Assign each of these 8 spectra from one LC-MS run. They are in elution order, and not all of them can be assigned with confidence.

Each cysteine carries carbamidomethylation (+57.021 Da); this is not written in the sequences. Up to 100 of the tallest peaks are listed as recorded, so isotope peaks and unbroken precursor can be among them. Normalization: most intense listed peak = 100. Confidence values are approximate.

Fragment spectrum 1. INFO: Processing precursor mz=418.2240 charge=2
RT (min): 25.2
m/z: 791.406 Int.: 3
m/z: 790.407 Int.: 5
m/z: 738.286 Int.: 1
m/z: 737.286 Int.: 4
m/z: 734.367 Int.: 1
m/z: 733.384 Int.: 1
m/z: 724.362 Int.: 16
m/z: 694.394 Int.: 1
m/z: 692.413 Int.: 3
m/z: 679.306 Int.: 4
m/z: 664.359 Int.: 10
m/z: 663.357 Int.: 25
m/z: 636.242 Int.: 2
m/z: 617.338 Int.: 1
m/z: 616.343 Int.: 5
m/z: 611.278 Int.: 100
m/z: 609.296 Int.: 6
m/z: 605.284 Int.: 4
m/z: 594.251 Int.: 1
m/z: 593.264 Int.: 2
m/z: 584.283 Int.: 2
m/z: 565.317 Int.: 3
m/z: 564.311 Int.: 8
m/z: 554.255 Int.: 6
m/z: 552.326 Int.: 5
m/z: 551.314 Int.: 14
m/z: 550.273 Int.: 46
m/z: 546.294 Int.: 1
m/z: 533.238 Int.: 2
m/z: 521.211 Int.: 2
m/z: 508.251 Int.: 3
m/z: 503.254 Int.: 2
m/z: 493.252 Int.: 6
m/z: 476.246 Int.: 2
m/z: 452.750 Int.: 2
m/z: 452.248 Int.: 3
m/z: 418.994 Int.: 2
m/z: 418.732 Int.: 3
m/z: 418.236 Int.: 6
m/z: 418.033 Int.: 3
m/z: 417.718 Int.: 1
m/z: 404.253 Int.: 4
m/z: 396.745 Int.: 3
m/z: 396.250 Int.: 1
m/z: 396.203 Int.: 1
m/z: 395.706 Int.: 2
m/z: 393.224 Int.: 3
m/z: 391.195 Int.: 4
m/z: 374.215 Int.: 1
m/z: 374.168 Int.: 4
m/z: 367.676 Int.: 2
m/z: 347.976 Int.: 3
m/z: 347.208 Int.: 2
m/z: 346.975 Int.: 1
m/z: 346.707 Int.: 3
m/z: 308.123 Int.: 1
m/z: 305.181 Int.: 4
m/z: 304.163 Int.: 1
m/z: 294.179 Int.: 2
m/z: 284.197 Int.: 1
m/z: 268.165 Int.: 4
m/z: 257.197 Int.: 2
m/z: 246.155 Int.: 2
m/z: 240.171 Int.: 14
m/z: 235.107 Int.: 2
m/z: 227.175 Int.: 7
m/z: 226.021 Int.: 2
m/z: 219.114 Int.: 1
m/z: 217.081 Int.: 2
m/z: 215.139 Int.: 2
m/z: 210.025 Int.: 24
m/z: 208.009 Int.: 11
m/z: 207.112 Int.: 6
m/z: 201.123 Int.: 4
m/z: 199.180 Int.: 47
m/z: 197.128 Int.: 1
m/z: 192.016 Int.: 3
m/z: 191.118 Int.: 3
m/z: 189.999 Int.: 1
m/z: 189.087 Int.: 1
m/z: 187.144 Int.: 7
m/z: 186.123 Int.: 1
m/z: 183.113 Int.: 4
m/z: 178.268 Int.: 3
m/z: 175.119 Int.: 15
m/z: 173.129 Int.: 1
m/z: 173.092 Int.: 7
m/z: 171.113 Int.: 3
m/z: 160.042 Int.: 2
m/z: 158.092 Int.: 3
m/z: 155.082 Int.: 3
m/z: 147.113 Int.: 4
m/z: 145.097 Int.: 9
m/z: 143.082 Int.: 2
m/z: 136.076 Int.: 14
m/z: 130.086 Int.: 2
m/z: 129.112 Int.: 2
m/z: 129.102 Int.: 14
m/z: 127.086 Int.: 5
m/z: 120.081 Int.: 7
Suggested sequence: ATLGGNFR (confidence 60%)
Matched peaks:
y5: 550.273
y6: 663.357
y1: 175.119
y6 iso1: 664.359
a2: 145.097
immonium F: 120.081
b2: 173.092
y4: 493.252
b3-H2O: 268.165
y1-NH3: 158.092
b2-H2O: 155.082
immonium R: 129.112

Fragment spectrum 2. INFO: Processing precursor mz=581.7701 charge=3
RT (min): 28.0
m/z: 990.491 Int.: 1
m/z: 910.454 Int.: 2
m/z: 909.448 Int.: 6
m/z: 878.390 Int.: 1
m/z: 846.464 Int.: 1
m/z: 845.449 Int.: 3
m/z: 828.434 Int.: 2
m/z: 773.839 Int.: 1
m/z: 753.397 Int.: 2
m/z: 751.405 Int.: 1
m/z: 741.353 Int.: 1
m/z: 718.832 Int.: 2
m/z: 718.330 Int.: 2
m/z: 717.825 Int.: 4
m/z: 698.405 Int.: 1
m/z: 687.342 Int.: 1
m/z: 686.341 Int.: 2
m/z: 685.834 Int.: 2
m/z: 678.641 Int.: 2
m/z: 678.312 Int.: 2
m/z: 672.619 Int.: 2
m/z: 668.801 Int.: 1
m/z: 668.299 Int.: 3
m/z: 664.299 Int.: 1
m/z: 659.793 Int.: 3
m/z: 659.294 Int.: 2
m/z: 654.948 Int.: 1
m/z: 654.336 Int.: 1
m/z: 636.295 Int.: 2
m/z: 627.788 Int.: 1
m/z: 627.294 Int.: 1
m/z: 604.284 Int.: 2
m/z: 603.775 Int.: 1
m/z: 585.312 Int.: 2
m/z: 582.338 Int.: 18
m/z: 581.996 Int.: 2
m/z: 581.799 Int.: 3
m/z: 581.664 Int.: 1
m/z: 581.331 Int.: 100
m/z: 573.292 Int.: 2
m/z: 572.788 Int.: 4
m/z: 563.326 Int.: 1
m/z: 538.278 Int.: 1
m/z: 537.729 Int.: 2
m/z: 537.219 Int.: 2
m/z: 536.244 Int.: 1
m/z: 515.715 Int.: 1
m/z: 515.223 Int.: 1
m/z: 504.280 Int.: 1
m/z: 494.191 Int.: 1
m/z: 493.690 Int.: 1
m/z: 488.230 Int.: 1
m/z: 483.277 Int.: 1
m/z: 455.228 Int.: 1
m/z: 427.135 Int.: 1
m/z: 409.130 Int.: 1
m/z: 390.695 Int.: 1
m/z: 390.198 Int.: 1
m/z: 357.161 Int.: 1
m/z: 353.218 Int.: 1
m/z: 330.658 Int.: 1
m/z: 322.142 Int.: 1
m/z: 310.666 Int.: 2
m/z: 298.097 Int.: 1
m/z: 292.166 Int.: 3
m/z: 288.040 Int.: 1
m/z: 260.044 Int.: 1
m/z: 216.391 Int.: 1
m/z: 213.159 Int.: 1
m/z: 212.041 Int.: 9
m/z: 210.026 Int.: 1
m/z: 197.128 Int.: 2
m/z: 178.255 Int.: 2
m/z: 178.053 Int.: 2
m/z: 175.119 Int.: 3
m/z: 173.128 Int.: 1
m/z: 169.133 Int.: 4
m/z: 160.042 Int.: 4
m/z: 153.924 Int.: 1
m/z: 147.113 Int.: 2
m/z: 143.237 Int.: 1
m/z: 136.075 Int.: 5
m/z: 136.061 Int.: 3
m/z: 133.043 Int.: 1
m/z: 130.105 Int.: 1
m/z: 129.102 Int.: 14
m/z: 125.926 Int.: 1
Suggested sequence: unassigned

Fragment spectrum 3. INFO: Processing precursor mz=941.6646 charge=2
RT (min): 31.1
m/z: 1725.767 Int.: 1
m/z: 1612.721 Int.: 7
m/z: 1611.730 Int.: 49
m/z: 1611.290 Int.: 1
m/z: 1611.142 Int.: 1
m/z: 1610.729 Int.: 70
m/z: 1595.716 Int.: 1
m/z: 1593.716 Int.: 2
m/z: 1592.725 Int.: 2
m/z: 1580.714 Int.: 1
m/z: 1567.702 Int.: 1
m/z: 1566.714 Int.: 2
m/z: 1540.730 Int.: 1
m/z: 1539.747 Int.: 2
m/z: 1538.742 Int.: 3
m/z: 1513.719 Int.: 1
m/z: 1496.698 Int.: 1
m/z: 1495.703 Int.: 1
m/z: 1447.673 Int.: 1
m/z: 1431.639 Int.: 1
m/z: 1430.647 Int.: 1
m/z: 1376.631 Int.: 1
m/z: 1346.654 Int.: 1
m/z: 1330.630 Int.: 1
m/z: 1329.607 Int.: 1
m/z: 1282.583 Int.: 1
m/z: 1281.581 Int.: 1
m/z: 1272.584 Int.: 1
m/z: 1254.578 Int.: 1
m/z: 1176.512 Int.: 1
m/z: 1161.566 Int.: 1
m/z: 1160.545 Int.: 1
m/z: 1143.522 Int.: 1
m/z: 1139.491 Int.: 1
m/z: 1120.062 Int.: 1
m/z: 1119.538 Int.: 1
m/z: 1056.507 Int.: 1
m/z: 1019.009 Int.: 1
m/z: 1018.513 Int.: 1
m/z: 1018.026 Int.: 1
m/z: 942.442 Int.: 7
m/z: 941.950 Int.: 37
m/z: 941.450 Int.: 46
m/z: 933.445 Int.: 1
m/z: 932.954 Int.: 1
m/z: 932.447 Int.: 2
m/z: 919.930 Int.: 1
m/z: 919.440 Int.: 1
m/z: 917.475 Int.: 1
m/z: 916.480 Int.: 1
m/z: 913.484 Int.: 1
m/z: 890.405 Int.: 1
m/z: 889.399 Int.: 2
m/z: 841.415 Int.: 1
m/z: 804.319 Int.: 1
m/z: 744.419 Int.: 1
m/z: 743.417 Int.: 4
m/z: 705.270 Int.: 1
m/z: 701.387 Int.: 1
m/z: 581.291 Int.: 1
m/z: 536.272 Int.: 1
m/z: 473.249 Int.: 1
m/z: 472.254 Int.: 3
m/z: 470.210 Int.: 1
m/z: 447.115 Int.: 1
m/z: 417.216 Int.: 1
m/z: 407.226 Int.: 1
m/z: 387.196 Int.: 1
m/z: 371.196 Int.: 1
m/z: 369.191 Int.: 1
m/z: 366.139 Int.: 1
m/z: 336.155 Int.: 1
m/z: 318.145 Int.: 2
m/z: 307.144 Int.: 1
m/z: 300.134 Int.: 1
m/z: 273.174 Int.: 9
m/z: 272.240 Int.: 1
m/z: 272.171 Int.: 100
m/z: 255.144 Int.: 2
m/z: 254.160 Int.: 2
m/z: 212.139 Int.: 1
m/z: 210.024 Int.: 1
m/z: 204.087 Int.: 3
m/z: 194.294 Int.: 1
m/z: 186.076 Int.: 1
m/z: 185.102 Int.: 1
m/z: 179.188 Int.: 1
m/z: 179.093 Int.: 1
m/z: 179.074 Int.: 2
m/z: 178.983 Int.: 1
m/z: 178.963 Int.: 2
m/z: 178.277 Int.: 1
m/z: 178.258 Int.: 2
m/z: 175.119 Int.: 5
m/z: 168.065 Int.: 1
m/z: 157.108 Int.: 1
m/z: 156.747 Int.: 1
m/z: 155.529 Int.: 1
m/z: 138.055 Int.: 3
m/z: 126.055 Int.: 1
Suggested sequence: not identified

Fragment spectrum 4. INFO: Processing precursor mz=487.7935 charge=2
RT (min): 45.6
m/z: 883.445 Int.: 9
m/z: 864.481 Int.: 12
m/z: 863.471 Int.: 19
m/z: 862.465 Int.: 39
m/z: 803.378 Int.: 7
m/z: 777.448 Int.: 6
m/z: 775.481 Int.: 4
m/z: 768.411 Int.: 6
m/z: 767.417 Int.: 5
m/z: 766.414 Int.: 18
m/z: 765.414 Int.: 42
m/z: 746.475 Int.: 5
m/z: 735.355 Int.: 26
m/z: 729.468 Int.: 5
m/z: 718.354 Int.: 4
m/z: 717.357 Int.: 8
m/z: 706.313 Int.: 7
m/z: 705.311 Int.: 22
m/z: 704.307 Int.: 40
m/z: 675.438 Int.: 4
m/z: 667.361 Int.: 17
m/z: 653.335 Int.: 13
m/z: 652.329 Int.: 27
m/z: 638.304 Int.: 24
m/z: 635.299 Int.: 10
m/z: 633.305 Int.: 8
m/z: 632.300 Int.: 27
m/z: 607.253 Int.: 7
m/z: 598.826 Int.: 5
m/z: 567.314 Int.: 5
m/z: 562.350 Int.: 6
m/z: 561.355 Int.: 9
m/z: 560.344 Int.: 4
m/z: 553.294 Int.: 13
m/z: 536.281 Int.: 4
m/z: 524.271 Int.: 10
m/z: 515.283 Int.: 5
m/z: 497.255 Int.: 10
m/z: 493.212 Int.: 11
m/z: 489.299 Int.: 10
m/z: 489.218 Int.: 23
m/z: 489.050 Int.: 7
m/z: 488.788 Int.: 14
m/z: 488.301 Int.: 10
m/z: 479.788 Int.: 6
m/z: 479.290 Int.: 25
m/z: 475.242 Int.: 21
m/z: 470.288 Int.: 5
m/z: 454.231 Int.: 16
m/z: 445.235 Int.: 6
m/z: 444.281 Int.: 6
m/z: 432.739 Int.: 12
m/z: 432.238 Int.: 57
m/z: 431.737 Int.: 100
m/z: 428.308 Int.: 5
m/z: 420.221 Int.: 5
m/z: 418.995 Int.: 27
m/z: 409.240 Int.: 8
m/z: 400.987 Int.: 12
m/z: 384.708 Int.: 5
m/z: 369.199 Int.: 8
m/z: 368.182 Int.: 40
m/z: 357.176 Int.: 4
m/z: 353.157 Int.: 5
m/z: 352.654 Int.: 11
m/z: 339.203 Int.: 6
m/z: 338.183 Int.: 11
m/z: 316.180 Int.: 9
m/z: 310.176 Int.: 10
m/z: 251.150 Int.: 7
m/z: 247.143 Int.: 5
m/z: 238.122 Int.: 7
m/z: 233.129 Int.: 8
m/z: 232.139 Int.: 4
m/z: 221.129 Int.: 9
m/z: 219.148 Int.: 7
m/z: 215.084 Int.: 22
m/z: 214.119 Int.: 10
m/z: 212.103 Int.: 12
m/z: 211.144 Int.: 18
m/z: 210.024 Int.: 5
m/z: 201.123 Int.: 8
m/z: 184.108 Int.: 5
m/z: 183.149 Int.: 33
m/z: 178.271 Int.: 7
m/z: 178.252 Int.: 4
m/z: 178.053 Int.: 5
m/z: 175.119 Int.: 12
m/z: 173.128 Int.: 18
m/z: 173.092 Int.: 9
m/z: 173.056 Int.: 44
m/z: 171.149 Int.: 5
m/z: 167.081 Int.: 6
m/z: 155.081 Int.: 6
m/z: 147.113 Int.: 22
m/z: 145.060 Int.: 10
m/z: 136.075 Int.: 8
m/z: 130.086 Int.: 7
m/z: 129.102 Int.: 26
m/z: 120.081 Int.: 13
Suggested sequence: none found

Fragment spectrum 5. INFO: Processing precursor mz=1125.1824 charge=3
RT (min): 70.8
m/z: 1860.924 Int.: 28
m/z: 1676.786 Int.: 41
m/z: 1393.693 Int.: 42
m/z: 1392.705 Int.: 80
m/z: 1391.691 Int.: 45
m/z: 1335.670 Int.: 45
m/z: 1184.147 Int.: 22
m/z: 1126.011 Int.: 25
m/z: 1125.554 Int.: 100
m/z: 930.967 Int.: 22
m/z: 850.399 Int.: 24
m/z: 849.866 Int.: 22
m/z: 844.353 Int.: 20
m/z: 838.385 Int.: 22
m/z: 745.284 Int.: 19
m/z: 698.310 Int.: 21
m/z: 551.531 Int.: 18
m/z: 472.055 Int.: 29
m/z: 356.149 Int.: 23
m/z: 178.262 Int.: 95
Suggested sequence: unknown

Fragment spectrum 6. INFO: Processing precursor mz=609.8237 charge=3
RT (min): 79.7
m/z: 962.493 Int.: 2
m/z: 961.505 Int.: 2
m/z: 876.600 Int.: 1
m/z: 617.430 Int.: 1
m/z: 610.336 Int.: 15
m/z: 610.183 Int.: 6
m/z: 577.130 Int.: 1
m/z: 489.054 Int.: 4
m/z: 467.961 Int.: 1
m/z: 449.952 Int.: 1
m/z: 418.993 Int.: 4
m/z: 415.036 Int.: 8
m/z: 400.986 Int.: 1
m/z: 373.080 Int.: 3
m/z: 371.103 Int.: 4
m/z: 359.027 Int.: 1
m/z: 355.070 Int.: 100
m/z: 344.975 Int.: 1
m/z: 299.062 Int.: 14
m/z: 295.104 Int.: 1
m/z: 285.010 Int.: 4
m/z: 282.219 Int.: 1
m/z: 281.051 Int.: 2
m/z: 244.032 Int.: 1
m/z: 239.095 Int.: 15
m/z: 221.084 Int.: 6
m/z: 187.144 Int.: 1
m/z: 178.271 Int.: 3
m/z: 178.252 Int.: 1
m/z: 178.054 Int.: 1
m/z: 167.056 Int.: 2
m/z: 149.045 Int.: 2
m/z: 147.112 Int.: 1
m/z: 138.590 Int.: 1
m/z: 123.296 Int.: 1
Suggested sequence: unidentified

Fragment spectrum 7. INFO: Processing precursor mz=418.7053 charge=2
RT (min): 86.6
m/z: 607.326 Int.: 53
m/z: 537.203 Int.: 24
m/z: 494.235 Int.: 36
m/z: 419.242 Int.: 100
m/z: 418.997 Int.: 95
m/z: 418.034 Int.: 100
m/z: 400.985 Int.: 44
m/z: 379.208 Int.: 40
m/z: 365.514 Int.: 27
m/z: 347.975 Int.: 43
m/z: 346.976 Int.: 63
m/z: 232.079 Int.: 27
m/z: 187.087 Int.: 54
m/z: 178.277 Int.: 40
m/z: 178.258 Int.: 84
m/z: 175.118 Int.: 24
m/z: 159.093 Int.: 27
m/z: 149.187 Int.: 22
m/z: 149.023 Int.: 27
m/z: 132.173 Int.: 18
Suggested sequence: no reliable match

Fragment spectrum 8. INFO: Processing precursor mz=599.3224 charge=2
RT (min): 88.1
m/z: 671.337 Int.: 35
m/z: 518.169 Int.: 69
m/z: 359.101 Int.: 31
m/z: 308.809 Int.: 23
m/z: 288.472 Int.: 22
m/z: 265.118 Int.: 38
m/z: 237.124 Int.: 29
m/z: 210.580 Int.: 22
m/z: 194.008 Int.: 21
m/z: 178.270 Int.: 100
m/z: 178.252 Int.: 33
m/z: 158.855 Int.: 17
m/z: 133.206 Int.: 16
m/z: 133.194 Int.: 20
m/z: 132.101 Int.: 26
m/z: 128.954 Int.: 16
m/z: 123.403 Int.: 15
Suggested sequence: TYLPTFETII (confidence 60%)
Matched peaks:
b2: 265.118
a2: 237.124
y1: 132.101

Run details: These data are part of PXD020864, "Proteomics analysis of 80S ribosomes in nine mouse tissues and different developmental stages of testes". The sample originates from Mus musculus. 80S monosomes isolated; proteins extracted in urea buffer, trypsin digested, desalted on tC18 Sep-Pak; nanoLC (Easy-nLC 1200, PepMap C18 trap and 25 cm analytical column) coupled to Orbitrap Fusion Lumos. Experimental condition: material: kidney; time: adult; extract: 80S ribosome (monosome) proteins. The protease here was trypsin. The fragmentation method was HCD, and the measurements were made on Orbitrap Fusion Lumos.